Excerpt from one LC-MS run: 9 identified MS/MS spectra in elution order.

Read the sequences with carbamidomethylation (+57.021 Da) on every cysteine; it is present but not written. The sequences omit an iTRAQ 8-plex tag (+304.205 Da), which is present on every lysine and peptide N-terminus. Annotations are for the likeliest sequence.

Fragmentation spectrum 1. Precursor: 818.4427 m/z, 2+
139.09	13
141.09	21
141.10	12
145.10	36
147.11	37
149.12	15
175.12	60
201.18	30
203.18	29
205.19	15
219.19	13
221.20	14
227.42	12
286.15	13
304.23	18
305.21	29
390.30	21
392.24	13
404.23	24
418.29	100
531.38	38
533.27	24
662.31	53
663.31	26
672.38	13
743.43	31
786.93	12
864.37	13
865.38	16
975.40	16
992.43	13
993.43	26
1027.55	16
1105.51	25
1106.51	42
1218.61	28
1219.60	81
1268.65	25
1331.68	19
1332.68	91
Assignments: y1 (175.12), y3 (404.23), y4 (533.27), y5 (662.31), y7 (864.37), y8 (992.43), y9 (1105.51), y10 (1218.61), b1 (418.29), b2 (531.38), y2-NH3 (286.15), y8-NH3 (975.40), a1 (390.30)
Putative peptide: ILIQSDEETQR
Estimated confidence: 99%

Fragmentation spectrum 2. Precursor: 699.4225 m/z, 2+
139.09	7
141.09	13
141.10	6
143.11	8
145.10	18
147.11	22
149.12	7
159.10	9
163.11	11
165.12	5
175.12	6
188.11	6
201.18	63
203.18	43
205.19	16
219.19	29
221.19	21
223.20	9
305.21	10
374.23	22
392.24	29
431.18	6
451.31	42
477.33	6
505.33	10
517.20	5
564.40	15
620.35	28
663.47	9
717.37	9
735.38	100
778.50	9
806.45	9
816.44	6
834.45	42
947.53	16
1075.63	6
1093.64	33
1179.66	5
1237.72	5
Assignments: y1 (451.31), y2 (564.40), y3 (663.47), y4 (778.50), b1 (392.24), b2 (505.33), b3 (620.35), b4 (735.38), b5 (834.45), b6 (947.53), b4-H2O (717.37), b5-H2O (816.44), a2 (477.33), a5 (806.45), cleaved tag (305.21)
Putative peptide: SLDDVIK
Estimated confidence: 99%

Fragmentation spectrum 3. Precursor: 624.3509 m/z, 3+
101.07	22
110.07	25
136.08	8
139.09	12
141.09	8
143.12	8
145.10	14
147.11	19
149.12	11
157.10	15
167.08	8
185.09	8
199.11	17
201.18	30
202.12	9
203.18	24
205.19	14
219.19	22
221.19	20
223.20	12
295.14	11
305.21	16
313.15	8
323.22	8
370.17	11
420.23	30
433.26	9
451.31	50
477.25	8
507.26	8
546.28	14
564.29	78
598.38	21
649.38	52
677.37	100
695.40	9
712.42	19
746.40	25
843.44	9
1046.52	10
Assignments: y1 (451.31), y2 (598.38), y3 (712.42), b1 (420.23), b3 (564.29), b4 (677.37), y3-NH3 (695.40), b3-H2O (546.28), b6-H2O (843.44), a4 (649.38), int PS-CO (157.10), int PS-H2O (167.08), int PS (185.09), int PSQ (313.15), int PSQG (370.17), Q immonium (101.07)
Putative peptide: DSGLPSQGLNFK
Estimated confidence: 99%

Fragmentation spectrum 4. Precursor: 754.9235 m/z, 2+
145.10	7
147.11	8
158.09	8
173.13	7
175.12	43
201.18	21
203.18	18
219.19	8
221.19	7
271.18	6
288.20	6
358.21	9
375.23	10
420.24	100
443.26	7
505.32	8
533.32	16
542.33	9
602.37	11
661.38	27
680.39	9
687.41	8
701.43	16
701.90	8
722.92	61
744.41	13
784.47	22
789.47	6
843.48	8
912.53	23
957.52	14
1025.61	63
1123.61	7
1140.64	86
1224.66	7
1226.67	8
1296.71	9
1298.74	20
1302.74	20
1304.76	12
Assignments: y1 (175.12), y2 (288.20), y3 (375.23), y5 (602.37), y6 (701.43), b1 (420.24), b2 (533.32), b3 (661.38), y1-NH3 (158.09), y2-NH3 (271.18), y3-NH3 (358.21), y7-CH4SO (784.47), y8-CH4SO (912.53), y9-CH4SO (1025.61), b6-CH4SO (957.52), a2 (505.32), precursor-CH4SO++ (722.92)
Putative peptide: DLQM(ox)VNISLR
Estimated confidence: 99%

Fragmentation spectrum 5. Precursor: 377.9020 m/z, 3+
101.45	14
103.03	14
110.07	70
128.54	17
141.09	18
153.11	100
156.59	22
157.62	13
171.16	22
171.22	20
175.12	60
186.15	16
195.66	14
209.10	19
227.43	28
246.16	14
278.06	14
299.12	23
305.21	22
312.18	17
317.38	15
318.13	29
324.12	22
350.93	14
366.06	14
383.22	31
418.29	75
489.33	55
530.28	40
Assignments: y1 (175.12), y2 (312.18), y2++ (156.59), y3 (383.22), y4 (530.28), b1 (418.29), b2 (489.33), int AH (209.10), H immonium (110.07), cleaved tag (305.21)
Putative peptide: LALFAHR
Estimated confidence: 99%

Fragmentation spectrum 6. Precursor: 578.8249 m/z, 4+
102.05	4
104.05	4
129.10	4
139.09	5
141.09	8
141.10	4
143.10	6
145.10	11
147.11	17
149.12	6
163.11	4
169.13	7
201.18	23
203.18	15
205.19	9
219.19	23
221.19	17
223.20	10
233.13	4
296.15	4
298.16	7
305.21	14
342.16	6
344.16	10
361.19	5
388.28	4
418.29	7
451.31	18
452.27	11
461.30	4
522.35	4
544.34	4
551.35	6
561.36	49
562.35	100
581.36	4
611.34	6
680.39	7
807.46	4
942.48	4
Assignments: y1 (451.31), y2 (611.34), y4 (807.46), b1 (452.27), b2 (551.35), b3 (680.39), b5 (942.48), E immonium (102.05), M immonium (104.05), cleaved tag (305.21)
Putative peptide: FVEFDMKPVCK
Estimated confidence: 90%

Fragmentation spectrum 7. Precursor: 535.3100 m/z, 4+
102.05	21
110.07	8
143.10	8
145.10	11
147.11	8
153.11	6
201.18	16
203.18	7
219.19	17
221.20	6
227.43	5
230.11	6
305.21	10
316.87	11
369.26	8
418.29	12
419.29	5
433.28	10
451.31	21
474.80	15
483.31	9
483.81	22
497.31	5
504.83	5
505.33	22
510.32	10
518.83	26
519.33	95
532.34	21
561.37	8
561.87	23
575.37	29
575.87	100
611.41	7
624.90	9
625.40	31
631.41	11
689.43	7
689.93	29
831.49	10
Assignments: y1 (451.31), b1 (418.29), b2 (532.34), b3 (631.41), b5 (831.49), y2-H2O (561.37), E immonium (102.05)
Putative peptide: LNVAEVTQSEIAQK
Estimated confidence: 90%

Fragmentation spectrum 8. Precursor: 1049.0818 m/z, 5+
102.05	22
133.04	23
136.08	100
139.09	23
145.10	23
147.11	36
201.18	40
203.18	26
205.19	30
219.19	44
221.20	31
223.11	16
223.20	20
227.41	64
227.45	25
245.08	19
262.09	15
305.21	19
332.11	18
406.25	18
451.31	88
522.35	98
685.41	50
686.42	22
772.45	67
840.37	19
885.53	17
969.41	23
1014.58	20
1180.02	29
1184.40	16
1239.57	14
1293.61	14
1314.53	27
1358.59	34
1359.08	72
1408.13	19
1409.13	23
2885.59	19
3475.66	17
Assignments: y1 (451.31), y2 (522.35), y3 (685.41), y4 (772.45), y5 (885.53), y6 (1014.58), b1 (406.25), b4 (840.37), b5 (969.41), b8 (1314.53), b17++ (1358.59), b18++ (1408.13), int ED (245.08), int TC (262.09), int ESD (332.11), E immonium (102.05), C(cam) immonium (133.04), Y immonium (136.08)
Putative peptide: TCNCETEDYGEKFDENDVITCFANFESDEVELSYAK
Estimated confidence: 90%

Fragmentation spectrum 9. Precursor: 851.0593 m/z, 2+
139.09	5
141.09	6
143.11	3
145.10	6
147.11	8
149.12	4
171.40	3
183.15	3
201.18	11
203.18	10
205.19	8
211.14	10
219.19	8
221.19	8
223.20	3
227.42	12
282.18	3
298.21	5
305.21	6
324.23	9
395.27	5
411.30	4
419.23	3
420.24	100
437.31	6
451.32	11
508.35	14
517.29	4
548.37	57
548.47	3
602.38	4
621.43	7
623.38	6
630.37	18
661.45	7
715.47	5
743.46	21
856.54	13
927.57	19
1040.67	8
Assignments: y1 (451.32), y2 (548.37), y3 (661.45), b1 (420.24), b2 (517.29), b3 (630.37), b4 (743.46), b5 (856.54), b6 (927.57), a3 (602.38), a4 (715.47), int PL-CO (183.15), int PL (211.14), int PLL (324.23), int PLLLA (508.35), cleaved tag (305.21)
Putative peptide: DPLLLAIIPK
Estimated confidence: 99%

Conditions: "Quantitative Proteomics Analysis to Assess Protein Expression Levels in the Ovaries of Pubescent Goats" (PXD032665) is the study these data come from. The sample comes from Capra hircus. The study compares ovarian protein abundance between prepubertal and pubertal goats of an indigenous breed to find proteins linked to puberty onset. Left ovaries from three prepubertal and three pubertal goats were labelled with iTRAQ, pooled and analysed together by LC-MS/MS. Conditions of this sample: strain: Anhui white goat; material: ovary; itraq mix: prepubertal and pubertal ovaries. Digestion protease: trypsin. MS instrument: Q Exactive HF.